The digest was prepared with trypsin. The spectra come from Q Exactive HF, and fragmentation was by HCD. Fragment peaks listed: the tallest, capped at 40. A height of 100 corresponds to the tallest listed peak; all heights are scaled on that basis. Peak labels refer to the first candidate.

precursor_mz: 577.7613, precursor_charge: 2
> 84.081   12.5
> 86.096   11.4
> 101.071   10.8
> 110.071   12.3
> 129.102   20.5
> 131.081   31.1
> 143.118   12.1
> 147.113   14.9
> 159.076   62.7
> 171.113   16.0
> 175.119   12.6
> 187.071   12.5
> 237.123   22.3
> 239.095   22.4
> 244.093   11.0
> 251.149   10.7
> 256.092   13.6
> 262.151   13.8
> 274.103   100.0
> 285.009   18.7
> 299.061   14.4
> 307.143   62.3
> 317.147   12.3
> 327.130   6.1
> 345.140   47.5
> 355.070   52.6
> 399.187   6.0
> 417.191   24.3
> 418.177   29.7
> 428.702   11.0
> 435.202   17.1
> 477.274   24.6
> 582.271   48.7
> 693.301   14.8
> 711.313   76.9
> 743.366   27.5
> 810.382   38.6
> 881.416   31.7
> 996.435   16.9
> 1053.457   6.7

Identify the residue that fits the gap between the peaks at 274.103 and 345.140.
Subtraction gives 71.037, which matches the residue mass of alanine (A) (71.037).

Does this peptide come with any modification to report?
Yes, the peptide bears carbamidomethylation on C9.

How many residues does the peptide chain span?
Length: 10 residues.

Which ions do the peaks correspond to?
  84.081 immonium K-NH3
  101.071 immonium Q
  129.102 y1-H2O
  131.081 a2
  143.118 internal-AV-CO
  147.113 y1
  159.076 b2
  171.113 internal-AV
  187.071 internal-DA
  244.093 internal-GDA
  256.092 b3-H2O
  274.103 b3
  307.143 y2
  317.147 a4
  327.130 b4-H2O
  345.140 b4
  417.191 y3-H2O
  418.177 y3-NH3
  435.202 y3
  582.271 y4
  693.301 y5-H2O
  711.313 y5
  810.382 y6
  881.416 y7
  1053.457 y9

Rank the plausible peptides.
1. TGDAVEFQC[Carbamidomethyl]K: secure, 99%

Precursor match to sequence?
The error is +0.6 ppm, given a calculated m/z of 577.7610.

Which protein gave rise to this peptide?
Complement factor H-related protein 5 (CFHR5, Q9BXR6), residues 533 to 542.